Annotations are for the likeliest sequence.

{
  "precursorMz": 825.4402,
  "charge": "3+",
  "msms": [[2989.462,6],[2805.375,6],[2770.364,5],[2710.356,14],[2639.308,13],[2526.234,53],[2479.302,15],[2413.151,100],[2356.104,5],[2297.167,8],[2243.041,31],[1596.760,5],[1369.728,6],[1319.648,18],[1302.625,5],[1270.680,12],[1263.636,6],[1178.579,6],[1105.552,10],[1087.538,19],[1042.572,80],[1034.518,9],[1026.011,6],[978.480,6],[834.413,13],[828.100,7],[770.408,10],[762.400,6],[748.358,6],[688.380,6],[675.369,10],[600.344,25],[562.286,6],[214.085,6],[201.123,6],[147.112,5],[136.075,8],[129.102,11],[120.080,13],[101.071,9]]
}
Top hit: not identified
Observed mass: 2473.299 Da

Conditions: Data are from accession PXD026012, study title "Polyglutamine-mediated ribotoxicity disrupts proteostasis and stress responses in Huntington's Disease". The study's record names Homo sapiens and Mus musculus. The study asks how polyglutamine-expanded huntingtin disrupts translation, leading to ribosome pausing, collisions and eIF5A depletion in Huntington's disease models. Proteomics was done on isolated polysomes, including RNase-digested polysomes, and on detergent-resistant aggregate fractions from HD mouse brain and cultured cells. Experimental condition: method: HCD, Orbitrap MS/MS peak list (MaxQuant). Protease: trypsin. The peak lists were processed by MaxQuant, which moves fragments of known charge to their 1+ m/z.